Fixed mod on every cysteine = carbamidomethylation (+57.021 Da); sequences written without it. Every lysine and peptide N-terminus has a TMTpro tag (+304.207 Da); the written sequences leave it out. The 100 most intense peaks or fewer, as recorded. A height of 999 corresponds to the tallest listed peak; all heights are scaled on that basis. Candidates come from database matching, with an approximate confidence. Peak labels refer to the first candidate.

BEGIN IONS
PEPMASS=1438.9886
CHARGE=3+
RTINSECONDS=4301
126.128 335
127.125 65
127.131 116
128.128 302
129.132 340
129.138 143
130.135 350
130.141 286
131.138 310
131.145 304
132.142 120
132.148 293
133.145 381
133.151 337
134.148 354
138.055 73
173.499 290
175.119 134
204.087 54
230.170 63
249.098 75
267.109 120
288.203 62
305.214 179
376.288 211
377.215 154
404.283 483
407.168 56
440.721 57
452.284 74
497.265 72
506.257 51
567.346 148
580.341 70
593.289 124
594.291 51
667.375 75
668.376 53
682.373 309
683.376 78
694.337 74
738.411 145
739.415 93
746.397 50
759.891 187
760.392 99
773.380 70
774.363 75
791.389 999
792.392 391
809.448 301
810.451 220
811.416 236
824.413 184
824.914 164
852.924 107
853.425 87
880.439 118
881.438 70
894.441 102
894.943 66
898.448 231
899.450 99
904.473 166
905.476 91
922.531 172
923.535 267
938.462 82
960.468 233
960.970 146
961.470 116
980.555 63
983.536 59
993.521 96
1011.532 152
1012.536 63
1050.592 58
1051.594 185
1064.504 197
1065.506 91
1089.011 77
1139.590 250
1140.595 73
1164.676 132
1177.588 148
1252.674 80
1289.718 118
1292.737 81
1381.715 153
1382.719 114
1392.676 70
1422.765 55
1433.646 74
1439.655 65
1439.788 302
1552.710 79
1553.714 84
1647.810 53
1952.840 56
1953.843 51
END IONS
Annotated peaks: reporter ion (126.128), reporter ion (127.125), reporter ion (127.131), reporter ion (128.128), reporter ion (129.132), reporter ion (129.138), reporter ion (130.135), reporter ion (130.141), reporter ion (131.138), reporter ion (131.145), reporter ion (132.142), reporter ion (132.148), reporter ion (133.145), reporter ion (133.151), reporter ion (134.148), y1 (175.119), int EH-18 (249.098), int EH (267.109), cleaved tag (305.214), a1 (376.288), y3 (377.215), b1 (404.283), y4 (506.257), b2 (567.346), y5 (593.289), y5 isotope (594.291), b3 (682.373), b3 isotope (683.376), y6 (694.337), b10^2 (759.891), b10^2 isotope (760.392), y7-18 (773.380), y7-17 (774.363), y7 (791.389), y7 isotope (792.392), b4 (811.416), b11^2 (824.413), b11^2 isotope (824.914), b12^2 (852.924), b12^2 isotope (853.425), b5-18 (880.439), b5-18 isotope (881.438), b13-18^2 (894.441), b13-18^2 isotope (894.943), b5 (898.448), b5 isotope (899.450), y8 (904.473), y8 isotope (905.476), b14^2 (960.468), b14^2 isotope (960.970), b14^2 2nd isotope (961.470), a6 (983.536), b6-18 (993.521), b6 (1011.532), b6 isotope (1012.536), y9 (1064.504), y9 isotope (1065.506), b16^2 (1089.011), b7 (1139.590), b7 isotope (1140.595), y10 (1177.588), b8 (1252.674), b9 (1381.715), b9 isotope (1382.719), y12 (1392.676), y13 (1552.710), y13 isotope (1553.714), b11 (1647.810), y17 (1952.840), y17 isotope (1953.843)
Ranked matches: {"VYDESIQLEHEGTNPCSVNNGDCSQLCLPTSETTR": 0.99}
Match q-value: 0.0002; Protein's organism: Rattus norvegicus; Measured neutral mass: 4313.944 Da; Stretches of unproven order: T13-N14, P15-C16, S17-V18, N19-D22, S24-Q25

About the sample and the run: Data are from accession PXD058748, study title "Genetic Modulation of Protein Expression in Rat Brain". The sample is from Rattus norvegicus. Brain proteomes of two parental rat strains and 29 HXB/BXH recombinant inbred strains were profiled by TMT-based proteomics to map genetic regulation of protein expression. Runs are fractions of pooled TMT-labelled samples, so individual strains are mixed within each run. Sample conditions: material: whole brain. Proteolytic enzyme: trypsin. Instrument: Orbitrap Fusion, HCD.